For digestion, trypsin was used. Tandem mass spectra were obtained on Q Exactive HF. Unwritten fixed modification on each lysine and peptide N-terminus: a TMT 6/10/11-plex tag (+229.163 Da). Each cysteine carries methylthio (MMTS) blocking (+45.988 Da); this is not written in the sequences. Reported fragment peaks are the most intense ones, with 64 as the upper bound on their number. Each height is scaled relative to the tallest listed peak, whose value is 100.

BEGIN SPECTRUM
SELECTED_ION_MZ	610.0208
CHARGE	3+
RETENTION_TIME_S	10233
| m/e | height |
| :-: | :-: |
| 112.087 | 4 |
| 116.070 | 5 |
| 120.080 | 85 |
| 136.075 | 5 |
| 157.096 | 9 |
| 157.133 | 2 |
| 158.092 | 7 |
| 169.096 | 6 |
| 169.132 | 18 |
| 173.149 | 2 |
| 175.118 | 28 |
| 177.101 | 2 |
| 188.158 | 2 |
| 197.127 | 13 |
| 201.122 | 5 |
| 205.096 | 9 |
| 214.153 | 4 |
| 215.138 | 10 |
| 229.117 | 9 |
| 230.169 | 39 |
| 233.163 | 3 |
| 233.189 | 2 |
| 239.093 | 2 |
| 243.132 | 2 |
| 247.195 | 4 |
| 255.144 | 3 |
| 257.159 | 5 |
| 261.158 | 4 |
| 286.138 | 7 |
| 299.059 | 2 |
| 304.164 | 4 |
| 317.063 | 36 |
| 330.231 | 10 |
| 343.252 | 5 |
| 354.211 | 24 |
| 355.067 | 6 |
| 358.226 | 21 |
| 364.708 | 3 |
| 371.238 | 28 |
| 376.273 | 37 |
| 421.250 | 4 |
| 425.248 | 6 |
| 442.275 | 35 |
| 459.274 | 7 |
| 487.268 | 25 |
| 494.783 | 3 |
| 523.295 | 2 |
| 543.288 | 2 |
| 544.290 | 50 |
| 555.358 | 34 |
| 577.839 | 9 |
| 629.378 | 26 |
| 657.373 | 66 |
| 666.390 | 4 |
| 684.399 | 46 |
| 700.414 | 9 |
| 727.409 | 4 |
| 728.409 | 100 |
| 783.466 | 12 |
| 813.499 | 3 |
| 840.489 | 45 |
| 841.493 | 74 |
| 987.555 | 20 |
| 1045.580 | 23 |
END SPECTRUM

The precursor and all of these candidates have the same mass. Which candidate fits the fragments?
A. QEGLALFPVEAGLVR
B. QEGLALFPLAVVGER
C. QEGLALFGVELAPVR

The answer is QEGLALFGVELAPVR, option C. Series b and y, matched ions: 9 for A, 10 for B and 15 for C.

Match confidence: confident, 99%
Peak labels:
* 112.087 = immonium R-NH3
* 120.080 = immonium F
* 157.096 = internal-GV
* 158.092 = y1-NH3
* 169.096 = internal-AP
* 169.132 = internal-PV-CO
* 175.118 = y1
* 177.101 = internal-FG-CO
* 197.127 = internal-PV
* 201.122 = internal-VE-CO
* 205.096 = internal-FG
* 215.138 = internal-EL-CO
* 229.117 = internal-VE
* 230.169 = intact tag
* 233.163 = internal-LF-CO
* 243.132 = internal-EL
* 257.159 = y2-NH3
* 261.158 = internal-LF
* 286.138 = internal-GVE
* 304.164 = internal-FGV
* 330.231 = a1
* 354.211 = y3-NH3
* 358.226 = b1
* 371.238 = y3
* 425.248 = y4-NH3
* 442.275 = y4
* 459.274 = a2
* 487.268 = b2
* 544.290 = b3
* 555.358 = y5
* 629.378 = a4
* 657.373 = b4
* 666.390 = y6-H2O
* 684.399 = y6
* 700.414 = a5
* 728.409 = b5
* 783.466 = y7
* 813.499 = a6
* 840.489 = y8
* 841.493 = b6
* 987.555 = y9
* 1045.580 = b8